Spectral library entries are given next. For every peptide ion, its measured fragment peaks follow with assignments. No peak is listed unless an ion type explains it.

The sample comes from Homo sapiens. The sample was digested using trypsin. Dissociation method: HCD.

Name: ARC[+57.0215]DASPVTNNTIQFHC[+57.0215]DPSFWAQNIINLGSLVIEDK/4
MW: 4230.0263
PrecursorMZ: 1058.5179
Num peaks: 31
314.14 8 internal-AQN
373.17 12 y3-H2O
391.18 13 y3
503.20 9 b4
504.27 32 y4
603.34 16 y5
635.78 6 b12-NH3 2+
661.27 13 b6
803.45 17 y7
857.40 12 b8
860.47 73 y8
958.44 6 b9
973.55 20 y9
1011.13 13 b26 3+
1044.46 35 b18 2+
1087.60 66 y10
1127.49 11 b20-H2O 2+
1136.49 10 b20 2+
1183.67 9 y11-NH3
1200.69 100 y11
1210.04 32 b21 2+
1303.08 18 b22 2+
1313.78 15 y12
1338.60 18 b23 2+
1400.66 11 b13
1402.63 13 b24 2+
1427.83 15 y13
1459.64 10 b25 2+
1528.74 7 b14
1675.77 7 b15
2087.94 7 b18
How sure: 99%